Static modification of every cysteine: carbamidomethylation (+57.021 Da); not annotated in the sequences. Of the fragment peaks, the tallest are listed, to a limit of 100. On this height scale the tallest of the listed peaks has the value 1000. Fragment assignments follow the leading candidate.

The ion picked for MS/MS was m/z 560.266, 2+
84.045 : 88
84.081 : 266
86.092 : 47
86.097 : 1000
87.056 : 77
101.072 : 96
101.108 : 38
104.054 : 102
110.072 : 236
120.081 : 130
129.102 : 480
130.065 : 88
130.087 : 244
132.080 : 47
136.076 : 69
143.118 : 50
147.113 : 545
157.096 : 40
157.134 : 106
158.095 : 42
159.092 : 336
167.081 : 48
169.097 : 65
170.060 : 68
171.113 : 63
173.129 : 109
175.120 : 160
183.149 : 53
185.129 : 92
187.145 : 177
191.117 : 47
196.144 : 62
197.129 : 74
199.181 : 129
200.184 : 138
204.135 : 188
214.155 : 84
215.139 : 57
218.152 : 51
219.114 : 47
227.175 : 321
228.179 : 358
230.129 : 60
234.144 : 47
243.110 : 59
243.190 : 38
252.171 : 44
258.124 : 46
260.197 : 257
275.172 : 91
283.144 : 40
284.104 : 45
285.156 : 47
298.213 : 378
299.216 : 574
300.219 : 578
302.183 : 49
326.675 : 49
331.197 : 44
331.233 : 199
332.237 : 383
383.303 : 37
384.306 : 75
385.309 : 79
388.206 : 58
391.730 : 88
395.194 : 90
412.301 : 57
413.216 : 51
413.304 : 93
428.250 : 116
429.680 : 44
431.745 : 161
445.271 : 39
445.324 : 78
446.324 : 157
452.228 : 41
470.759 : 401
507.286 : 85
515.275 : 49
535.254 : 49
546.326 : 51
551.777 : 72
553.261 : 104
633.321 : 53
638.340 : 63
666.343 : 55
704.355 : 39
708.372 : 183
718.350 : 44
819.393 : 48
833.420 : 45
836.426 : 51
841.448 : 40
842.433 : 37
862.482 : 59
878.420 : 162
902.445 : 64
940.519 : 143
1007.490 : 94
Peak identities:
147.113,y1 +K
218.152,y2 +A
718.350,y6
819.393,y7 +T
129.102,y1-H2O
130.087,y1-NH3
284.104,b2-NH3
84.045,E-H2O immonium
84.081,K-NH3 immonium
87.056,N immonium
101.108,K immonium
110.072,H immonium
120.081,F immonium
159.092,W immonium
Peptide call: WNTFHSEAK
Certainty: about even, 45%
Also possible: none of these [about even, 55%]
Neutral mass: 1118.517 Da

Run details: The digesting enzyme was trypsin. Precursor fragmentation: HCD.